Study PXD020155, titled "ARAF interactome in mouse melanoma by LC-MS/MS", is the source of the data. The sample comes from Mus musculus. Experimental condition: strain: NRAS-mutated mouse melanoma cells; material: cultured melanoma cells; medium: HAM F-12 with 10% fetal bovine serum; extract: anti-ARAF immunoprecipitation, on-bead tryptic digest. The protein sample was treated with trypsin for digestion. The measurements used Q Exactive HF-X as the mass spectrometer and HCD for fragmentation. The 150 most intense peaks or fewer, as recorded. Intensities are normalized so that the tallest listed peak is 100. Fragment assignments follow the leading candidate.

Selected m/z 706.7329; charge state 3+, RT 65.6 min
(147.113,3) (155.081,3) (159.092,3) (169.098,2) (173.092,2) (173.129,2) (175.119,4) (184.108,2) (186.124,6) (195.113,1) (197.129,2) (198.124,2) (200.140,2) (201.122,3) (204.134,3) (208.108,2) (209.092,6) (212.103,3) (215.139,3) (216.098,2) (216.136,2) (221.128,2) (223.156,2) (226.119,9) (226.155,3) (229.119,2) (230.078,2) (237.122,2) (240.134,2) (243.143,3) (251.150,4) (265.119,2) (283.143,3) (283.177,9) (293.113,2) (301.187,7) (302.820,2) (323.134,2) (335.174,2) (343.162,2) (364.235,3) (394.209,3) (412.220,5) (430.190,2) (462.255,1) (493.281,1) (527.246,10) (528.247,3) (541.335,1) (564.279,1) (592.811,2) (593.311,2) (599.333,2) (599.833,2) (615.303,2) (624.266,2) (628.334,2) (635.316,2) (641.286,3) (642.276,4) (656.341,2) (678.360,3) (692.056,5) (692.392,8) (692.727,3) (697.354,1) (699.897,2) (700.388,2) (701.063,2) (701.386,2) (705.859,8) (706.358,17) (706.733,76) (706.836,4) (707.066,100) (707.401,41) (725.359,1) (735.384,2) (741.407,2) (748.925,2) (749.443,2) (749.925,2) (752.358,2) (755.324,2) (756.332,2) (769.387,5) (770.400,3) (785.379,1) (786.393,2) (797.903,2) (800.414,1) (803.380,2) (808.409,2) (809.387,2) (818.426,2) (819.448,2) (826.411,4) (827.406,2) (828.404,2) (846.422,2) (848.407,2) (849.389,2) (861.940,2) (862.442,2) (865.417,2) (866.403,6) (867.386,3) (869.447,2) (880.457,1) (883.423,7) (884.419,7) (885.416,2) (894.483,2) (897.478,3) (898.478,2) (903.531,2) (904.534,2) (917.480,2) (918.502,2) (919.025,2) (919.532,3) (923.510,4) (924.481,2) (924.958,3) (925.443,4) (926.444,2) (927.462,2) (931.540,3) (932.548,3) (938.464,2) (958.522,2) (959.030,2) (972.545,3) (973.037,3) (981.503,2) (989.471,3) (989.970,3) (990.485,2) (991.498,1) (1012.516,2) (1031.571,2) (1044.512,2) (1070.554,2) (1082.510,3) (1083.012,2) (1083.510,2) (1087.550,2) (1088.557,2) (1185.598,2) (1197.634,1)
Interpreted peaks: [(175.119, "y1"), (699.897, "y12^2"), (749.443, "y13^2"), (265.119, "b2"), (918.502, "b8"), (1031.571, "b9"), (972.545, "b17^2"), (923.510, "y8-NH3"), (462.255, "y8-NH3^2"), (1070.554, "y9-NH3"), (919.025, "y16-NH3^2"), (237.122, "a2"), (701.063, "prec-NH3^3"), (706.733, "prec^3"), (707.066, "prec^3 13C"), (707.401, "prec^3 13C2"), (919.532, "y16-NH3^2 13C")]
ID: TYTVRVPTIFPLRGVNER - 0.90
Formula: C96H156N28O26 | Theoretical neutral mass: 2117.1746 Da | Bonds covered: 6 of 17 | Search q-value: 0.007 | Protein: THAP domain-containing protein 11 (Thap11, Q9JJD0) | Residues: 71-88 | Precursor neutral mass: 2117.177 Da